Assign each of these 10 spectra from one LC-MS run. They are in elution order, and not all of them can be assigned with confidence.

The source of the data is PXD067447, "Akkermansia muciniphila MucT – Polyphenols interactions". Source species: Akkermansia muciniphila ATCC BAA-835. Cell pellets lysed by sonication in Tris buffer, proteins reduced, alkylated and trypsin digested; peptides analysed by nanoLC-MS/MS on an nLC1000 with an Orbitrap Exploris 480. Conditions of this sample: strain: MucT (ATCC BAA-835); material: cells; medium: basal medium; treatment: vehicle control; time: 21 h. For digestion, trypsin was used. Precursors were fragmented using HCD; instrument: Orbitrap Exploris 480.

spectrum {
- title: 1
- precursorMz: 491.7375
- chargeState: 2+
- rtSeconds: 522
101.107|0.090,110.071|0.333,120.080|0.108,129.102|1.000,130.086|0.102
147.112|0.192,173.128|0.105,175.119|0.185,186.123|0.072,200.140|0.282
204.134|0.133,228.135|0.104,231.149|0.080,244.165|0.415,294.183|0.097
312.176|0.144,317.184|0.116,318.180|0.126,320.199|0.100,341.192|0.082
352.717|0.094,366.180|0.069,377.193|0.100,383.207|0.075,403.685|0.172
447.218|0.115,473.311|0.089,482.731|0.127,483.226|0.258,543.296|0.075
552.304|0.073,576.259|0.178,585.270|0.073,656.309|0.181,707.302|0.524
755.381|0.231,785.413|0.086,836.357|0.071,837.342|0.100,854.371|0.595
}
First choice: KFMEENGK
Estimated confidence: 0.99
Precursor mass error: +1.5 ppm; Matched intensity: 53%; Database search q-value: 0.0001; From protein: Peptidyl-prolyl cis-trans isomerase (Amuc_1282, B2URM2); Organism: Akkermansia muciniphila
Assignments:
101.11 a1
120.08 F immonium
129.10 y1-H2O
130.09 y1-NH3
147.11 y1
186.12 y2-H2O
204.13 y2
318.18 y3
447.22 y4
482.73 parent-H2O^2
483.23 parent-NH3^2
576.26 y5
707.30 y6
836.36 b7
837.34 y7-NH3
854.37 y7

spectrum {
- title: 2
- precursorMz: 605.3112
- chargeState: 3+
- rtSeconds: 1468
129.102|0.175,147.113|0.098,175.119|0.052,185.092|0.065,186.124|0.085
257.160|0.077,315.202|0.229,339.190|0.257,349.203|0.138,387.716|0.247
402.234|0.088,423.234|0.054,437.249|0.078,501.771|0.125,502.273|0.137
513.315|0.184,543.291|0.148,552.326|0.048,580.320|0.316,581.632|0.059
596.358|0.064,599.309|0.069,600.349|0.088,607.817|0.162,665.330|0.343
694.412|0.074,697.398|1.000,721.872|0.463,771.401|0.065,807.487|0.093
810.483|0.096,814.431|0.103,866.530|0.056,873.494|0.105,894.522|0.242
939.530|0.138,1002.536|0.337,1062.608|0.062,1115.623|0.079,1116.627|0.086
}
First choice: ADGKIDWTRPAEEIGR
Estimated confidence: 0.90
Precursor mass error: -0.0 ppm; Matched intensity: 23%; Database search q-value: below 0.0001; From protein: Methionyl-tRNA formyltransferase (fmt, B2UQR9); Organism: Akkermansia muciniphila
Assignments:
175.12 y1
543.29 y14^3
581.63 y15^3
599.31 parent-H2O^3
607.82 y10^2
665.33 y11^2
721.87 y12^2
771.40 y7
814.43 y14^2
Likely interfering peptide: APRPSAPPVELPSPAVAR (3+), giving y5 513.32, b6 580.32, y6 600.35, y7 697.40, y8 810.48, b9 873.49, y9 939.53, b10 1002.54, b11 1115.62

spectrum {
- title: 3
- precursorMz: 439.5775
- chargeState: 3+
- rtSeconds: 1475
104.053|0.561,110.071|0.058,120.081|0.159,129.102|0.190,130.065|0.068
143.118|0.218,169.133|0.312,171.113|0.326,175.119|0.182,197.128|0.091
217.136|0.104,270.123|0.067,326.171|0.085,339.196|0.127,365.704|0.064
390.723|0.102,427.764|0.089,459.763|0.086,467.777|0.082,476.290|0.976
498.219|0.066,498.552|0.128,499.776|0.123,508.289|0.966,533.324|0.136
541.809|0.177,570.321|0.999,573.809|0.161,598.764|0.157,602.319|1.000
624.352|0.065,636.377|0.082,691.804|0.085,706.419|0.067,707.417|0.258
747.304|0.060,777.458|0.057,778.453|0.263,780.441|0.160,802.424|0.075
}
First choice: IGMPVEVIM[Oxidation]RR
Estimated confidence: 0.99
Precursor mass error: +0.2 ppm; Matched intensity: 73%; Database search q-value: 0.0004; From protein: Pyruvate, phosphate dikinase (Amuc_1974, B2UNS1); Organism: Akkermansia muciniphila
Assignments:
104.05 M immonium
143.12 a2
169.13 internal PV-CO
171.11 b2
175.12 y1
197.13 internal PV
326.17 internal PVE
339.20 y8^3
427.76 y7-CH4SO^2
459.76 y7^2
476.29 y8-CH4SO^2
499.78 y8-NH3^2
508.29 y8^2
541.81 y9-CH4SO^2
570.32 y10-CH4SO^2
573.81 y9^2
602.32 y10^2
802.42 y6-NH3

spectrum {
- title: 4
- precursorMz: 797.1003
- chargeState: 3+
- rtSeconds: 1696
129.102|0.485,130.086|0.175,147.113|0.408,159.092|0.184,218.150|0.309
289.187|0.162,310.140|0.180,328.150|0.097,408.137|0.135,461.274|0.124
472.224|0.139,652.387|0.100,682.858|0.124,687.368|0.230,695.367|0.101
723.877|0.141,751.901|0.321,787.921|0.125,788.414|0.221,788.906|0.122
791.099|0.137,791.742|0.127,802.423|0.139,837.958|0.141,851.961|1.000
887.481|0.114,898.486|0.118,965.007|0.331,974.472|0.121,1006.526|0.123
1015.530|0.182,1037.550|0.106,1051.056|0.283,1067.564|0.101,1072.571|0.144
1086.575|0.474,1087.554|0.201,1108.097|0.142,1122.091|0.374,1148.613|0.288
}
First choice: VRAILEALSYRDDTVPETAAAK
Estimated confidence: 0.90
Precursor mass error: +5.9 ppm; Matched intensity: 67%; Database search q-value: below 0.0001; From protein: Uncharacterized protein (Amuc_0987, B2UQT1); Organism: Akkermansia muciniphila
Assignments:
129.10 y1-H2O
130.09 y1-NH3
147.11 y1
218.15 y2
289.19 y3
310.14 internal PET-H2O
328.15 internal PET
461.27 y5
687.37 y7
751.90 b13^2
791.10 parent-H2O^3
802.42 b14^2
851.96 b15^2
887.48 y9
965.01 b17^2
1006.53 b18-H2O^2
1015.53 b18^2
1051.06 b19^2
1067.56 y20^2
1086.58 b20^2
1122.09 b21^2

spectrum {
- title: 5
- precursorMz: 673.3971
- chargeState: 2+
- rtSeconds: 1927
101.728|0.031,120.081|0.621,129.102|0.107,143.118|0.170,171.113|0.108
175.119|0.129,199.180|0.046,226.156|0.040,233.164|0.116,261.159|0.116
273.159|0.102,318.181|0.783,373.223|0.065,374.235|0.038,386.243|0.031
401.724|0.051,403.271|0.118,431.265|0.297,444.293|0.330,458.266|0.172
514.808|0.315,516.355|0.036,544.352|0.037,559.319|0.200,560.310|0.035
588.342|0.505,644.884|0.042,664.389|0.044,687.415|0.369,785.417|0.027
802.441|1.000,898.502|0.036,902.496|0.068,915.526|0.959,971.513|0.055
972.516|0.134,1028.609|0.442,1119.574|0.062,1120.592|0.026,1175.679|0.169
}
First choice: GLFLIDKDGIVR
Estimated confidence: 0.99
Precursor mass error: +2.3 ppm; Matched intensity: 90%; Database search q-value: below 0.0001; From protein: Alkyl hydroperoxide reductase/ Thiol specific antioxidant/ Mal allergen (Amuc_1321, B2UKM2); Organism: Akkermansia muciniphila
Assignments:
120.08 F immonium
143.12 a2
171.11 b2
175.12 y1
233.16 internal LF-CO
261.16 internal LF
318.18 b3
401.72 y7^2
403.27 a4
431.27 b4
444.29 y4
458.27 y8^2
514.81 y9^2
516.36 a5
544.35 b5
559.32 y5
588.34 y10^2
644.88 y11^2
664.39 parent-H2O^2
687.42 y6
785.42 y7-NH3
802.44 y7
898.50 y8-NH3
902.50 b8
915.53 y8
1028.61 y9
1175.68 y10

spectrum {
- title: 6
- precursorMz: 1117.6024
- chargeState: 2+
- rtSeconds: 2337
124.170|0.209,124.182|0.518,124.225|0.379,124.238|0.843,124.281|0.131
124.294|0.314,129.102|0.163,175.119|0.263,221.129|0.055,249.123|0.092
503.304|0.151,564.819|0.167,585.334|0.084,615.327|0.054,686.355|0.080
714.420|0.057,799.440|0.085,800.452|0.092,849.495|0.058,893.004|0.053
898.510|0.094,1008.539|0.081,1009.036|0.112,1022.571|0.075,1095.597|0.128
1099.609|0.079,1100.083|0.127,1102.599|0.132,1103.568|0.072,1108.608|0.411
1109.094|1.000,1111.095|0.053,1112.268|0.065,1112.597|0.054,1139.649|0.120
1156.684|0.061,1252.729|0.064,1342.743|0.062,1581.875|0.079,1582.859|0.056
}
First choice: FASGSSVGNSALGAIVLAEATRR
Estimated confidence: 0.90
Precursor mass error: +3.9 ppm; Matched intensity: 36%; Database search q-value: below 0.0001; From protein: Fructose-bisphosphate aldolase (Amuc_0721, B2UQ23); Organism: Akkermansia muciniphila
Assignments:
175.12 y1
503.30 y4
615.33 y5-NH3
686.36 y6-NH3
714.42 y14^2
799.44 y7-NH3
849.50 y17^2
893.00 y18^2
898.51 y8-NH3
1008.54 y21^2
1009.04 y21^2 iso1
1109.09 parent-NH3^2
1139.65 y11-NH3
1156.68 y11
1252.73 y12-NH3
1581.88 y16-NH3

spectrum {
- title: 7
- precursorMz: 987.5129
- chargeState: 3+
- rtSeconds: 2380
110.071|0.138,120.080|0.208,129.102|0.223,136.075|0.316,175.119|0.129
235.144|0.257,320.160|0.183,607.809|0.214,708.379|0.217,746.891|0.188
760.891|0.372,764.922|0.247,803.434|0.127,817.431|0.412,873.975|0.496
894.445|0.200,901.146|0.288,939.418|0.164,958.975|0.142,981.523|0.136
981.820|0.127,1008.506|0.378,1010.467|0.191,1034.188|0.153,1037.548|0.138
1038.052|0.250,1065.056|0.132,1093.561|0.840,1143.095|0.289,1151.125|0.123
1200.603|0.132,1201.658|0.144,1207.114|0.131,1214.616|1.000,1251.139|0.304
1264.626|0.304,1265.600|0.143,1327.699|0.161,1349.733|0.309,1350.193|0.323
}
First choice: YVGIDQVGIVELGDDVDVGANTTIDRAR
Estimated confidence: 0.90
Precursor mass error: +9.5 ppm; Matched intensity: 34%; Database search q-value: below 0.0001; From protein: UDP-3-O-acylglucosamine N-acyltransferase (lpxD, B2UND2); Organism: Akkermansia muciniphila
Assignments:
136.08 Y immonium
175.12 y1
235.14 a2
320.16 b3
894.45 y17^2
958.98 y18^2
981.82 parent-NH3^3
1008.51 y19^2
1065.06 y20^2
1093.56 y21^2
1143.10 y22^2
1207.11 y23^2
1264.63 y24^2

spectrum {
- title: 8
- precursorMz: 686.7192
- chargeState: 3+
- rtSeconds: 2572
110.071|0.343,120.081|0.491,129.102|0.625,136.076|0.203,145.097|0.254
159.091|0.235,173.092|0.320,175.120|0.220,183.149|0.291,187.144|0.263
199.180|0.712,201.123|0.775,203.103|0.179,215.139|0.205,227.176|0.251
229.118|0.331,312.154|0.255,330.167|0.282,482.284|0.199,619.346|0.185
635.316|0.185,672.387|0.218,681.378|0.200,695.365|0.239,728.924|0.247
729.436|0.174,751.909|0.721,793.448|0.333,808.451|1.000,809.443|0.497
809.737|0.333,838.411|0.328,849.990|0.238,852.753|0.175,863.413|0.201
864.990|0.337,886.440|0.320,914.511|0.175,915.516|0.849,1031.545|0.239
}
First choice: DITILIDMIRKEAKENR
Estimated confidence: 0.90
Precursor mass error: +2.7 ppm; Matched intensity: 37%; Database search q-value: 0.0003; From protein: Multifunctional fusion protein (murB, B2UPW2); Organism: Akkermansia muciniphila
Assignments:
175.12 y1
201.12 a2
229.12 b2
312.15 b3-H2O
330.17 b3
695.37 y11^2
751.91 y12^2
808.45 y13^2
864.99 y14^2
915.52 y15^2

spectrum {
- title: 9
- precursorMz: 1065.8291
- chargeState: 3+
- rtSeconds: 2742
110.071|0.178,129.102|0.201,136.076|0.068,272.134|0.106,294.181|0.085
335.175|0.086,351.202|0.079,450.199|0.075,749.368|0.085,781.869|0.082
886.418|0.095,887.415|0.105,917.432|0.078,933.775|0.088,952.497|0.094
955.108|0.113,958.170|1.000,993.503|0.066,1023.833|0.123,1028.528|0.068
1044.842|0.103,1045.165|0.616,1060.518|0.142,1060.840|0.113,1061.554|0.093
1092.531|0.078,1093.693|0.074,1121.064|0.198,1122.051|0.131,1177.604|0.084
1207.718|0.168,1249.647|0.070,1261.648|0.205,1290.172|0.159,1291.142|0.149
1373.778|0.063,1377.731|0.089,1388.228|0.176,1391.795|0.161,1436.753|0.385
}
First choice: RDPM[Oxidation]AM[Oxidation]LPFIGYHVGDYWQHWLDMGK
Estimated confidence: 0.60
Assignments:
110.07 H immonium
129.10 y1-H2O
136.08 Y immonium
272.13 b2
335.18 y3
450.20 y4
749.37 y6
886.42 y7
887.42 y7 iso1

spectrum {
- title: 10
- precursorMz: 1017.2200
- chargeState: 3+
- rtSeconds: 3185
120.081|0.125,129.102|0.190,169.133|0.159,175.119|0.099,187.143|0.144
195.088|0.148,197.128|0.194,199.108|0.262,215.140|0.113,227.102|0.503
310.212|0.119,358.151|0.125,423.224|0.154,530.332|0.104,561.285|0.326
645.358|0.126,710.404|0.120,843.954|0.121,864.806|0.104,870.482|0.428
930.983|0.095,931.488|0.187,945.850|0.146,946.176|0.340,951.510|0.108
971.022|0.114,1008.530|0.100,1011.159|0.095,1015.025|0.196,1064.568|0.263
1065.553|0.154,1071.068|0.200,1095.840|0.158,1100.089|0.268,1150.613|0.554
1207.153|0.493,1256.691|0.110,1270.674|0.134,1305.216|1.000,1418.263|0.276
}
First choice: LTPEPVLTAVQVDQLRTESLVDDILER
Estimated confidence: 0.90
Precursor mass error: +1.3 ppm; Matched intensity: 62%; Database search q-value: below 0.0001; From protein: RNA helicase (Amuc_0452, B2UNH8); Organism: Akkermansia muciniphila
Assignments:
175.12 y1
187.14 a2
197.13 b2-H2O
199.11 internal TP
215.14 b2
227.10 internal PE
310.21 internal PVL
423.22 b4-H2O
530.33 y4
645.36 y5
843.95 y14^2
945.85 y25^3
946.18 y25^3 iso1
1064.57 y18^2
1100.09 y19^2
1150.61 y20^2
1207.15 y21^2
1256.69 y22^2
1305.22 y23^2
1418.26 y25^2